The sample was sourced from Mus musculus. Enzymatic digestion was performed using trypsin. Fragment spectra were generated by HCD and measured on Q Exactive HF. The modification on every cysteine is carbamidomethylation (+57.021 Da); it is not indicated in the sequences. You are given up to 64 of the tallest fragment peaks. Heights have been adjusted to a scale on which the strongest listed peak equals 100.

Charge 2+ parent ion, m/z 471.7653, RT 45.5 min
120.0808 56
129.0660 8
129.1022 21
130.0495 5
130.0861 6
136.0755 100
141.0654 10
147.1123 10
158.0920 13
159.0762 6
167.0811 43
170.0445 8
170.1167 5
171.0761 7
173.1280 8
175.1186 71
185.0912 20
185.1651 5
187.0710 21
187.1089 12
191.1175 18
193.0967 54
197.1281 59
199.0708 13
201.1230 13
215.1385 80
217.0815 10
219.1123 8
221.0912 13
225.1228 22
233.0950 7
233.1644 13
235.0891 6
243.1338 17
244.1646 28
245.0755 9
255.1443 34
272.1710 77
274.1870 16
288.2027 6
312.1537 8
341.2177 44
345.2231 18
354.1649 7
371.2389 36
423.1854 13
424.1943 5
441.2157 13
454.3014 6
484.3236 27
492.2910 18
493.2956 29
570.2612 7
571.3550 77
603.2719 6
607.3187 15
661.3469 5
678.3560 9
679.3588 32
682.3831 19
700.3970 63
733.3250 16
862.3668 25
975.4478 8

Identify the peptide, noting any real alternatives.
ELESLVPR
Conf.: 0.99

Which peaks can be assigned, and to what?
* 158.0920 = y1-NH3+
* 175.1186 = y1+
* 215.1385 = a2+
* 225.1228 = b2-H2O+
* 243.1338 = b2+
* 255.1443 = y2-NH3+
* 272.1710 = y2+
* 354.1649 = b3-H2O+
* 371.2389 = y3+
* 484.3236 = y4+
* 571.3550 = y5+
* 682.3831 = y6-H2O+
* 700.3970 = y6+
Probably mixed in: GYAFIEYEHER [z=3] - b2+ 221.0912, y4+ 570.2612, y5+ 733.3250, y6+ 862.3668, y7+ 975.4478